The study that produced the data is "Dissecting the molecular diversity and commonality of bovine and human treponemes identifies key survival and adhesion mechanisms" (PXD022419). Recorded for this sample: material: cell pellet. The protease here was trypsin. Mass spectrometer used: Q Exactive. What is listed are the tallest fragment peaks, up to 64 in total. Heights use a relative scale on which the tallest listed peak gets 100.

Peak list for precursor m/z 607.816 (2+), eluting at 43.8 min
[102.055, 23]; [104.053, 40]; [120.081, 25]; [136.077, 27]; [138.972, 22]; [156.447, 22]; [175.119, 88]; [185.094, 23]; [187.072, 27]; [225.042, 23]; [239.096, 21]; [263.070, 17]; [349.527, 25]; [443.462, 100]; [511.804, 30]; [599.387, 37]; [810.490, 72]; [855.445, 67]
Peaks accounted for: 102.055: a1, 104.053: imm M, 175.119: y1, 185.094: internal SP, 187.072: b2, 599.387: y5, 810.490: y7
Putative peptide: EGMSPNPLLTR
How sure: 90%
Modified residues: none; Formula: C51H87N15O17S; Share of listed intensity explained: 45%; Cleavages seen: 4 of 10; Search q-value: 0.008; Source protein: Guanylate cyclase domain-containing protein (HMPREF9195_02277, A0AA87NST4); Precursor neutral mass: 1213.617 Da; Stretches of unproven order: E1-G2, M3-S4, P5-N6, P7-T10